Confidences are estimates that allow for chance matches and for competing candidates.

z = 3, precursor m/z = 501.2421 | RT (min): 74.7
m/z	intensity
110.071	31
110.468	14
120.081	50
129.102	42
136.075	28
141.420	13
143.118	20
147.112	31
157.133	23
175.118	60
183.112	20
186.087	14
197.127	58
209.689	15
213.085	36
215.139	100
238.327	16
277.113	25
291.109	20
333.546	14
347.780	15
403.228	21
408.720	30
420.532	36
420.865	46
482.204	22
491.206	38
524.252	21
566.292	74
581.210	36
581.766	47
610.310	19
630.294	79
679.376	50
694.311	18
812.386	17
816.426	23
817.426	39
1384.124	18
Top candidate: ELPDAC[+57.0215]HLYIDR
Est. probability: 99%
Next best: none
Mods: carbamidomethylation on C6
Formula: C65H100N18O21S
Calculated monoisotopic mass: 1500.7031 Da
Explained intensity: 56%
Backbone bonds with an ion: 8 of 11
Source protein: Ribonuclease (BATR1942_14310, A0ABN3ZCS6)
Neutral mass: 1500.704 Da
Fragment assignments:
110.071	31	imm H
110.468	14	unassigned
120.081	50	unassigned
129.102	42	unassigned
136.075	28	imm Y
141.420	13	unassigned
143.118	20	unassigned
147.112	31	unassigned
157.133	23	unassigned
175.118	60	y(1)+
183.112	20	unassigned
186.087	14	unassigned
197.127	58	unassigned
209.689	15	unassigned
213.085	36	internal PD
215.139	100	a(2)+
238.327	16	unassigned
277.113	25	unassigned
291.109	20	unassigned
333.546	14	unassigned
347.780	15	unassigned
403.228	21	y(3)+
408.720	30	y(6)++
420.532	36	y(10)+++
420.865	46	y(10)+++ isotope
482.204	22	unassigned
491.206	38	unassigned
524.252	21	y(8)++
566.292	74	y(4)+
581.210	36	internal PDAC[+57.0215]H
581.766	47	y(9)++
610.310	19	unassigned
630.294	79	y(10)++
679.376	50	y(5)+
694.311	18	unassigned
812.386	17	unassigned
816.426	23	y(6)+
817.426	39	unassigned
1384.124	18	unassigned

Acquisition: Species of origin: Bacillus atrophaeus ATCC 9372. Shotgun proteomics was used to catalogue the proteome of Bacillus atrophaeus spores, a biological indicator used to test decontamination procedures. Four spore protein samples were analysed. Sample conditions: strain: ATCC 9372; material: spores; extract: SDS-PAGE single band, trypsin digest. Peptides were produced with trypsin as the protease. The instrument was Q Exactive HF.